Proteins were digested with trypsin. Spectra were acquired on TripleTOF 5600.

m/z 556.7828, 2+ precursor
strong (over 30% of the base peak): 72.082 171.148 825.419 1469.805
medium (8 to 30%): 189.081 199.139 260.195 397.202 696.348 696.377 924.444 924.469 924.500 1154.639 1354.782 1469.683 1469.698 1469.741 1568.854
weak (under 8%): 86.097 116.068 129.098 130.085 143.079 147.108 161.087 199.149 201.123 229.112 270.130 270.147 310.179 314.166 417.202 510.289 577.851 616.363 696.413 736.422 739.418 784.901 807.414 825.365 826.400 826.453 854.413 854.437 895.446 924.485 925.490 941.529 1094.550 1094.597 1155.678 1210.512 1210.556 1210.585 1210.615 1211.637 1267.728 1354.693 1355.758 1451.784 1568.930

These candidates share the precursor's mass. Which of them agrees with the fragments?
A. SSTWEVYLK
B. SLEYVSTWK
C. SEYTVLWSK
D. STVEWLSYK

It is D, STVEWLSYK. b and y ions that find a matching peak: 2 for A, 2 for B, 1 for C and 9 for D.

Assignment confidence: 0.99
Ions assigned:
* 72.08 = imm. V
* 86.10 = imm. L/I
* 130.09 = y_1-17
* 147.11 = y_1
* 161.09 = a_2
* 189.08 = b_2
* 270.15 = b_3-18
* 310.18 = y_2
* 397.20 = y_3
* 417.20 = b_4
* 510.29 = y_4
* 696.38 = y_5
* 807.41 = y_6-18
* 825.42 = y_6
* 924.49 = y_7
Another precursor seems to contribute: VVDSLGRPIDGLGEIK/3 at m/z 556.65, with b_2 199.15, y_2 260.20, y_6 616.36, y_9 941.53, y_12 1267.73, y_13 1354.78, y_14 1469.81, y_15 1568.85